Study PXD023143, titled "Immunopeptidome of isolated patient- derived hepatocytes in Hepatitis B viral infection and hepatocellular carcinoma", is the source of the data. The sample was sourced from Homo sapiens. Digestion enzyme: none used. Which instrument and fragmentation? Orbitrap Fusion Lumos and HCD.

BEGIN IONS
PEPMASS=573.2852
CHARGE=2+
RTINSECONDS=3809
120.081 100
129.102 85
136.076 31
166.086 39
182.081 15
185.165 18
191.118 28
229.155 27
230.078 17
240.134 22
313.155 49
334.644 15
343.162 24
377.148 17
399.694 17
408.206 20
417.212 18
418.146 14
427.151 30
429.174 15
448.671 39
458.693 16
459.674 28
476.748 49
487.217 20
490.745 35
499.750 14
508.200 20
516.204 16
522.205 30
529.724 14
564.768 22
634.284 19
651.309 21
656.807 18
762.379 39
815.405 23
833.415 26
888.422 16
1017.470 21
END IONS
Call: KENDFKAFF
Confidence: firm
Precursor mass error: +0.5 ppm
Backbone bonds with an ion: 7 of 8
Protein match: 6-phosphofructo-2-kinase/fructose-2,6-bisphosphatase 3 (PFKFB3, Q16875)
Residues the ladder does not order: N3-D4
Peak assignments:
120.081,imm. F
166.086,y1
230.078,ND internal
240.134,b2-H2O
313.155,y2
377.148,NDF internal
408.206,b7-H2O²⁺
417.212,b7²⁺
487.217,b4
490.745,b8²⁺
564.768,precursor-NH3²⁺
634.284,b5
762.379,b6
815.405,b7-H2O
833.415,b7
888.422,y7
1017.470,y8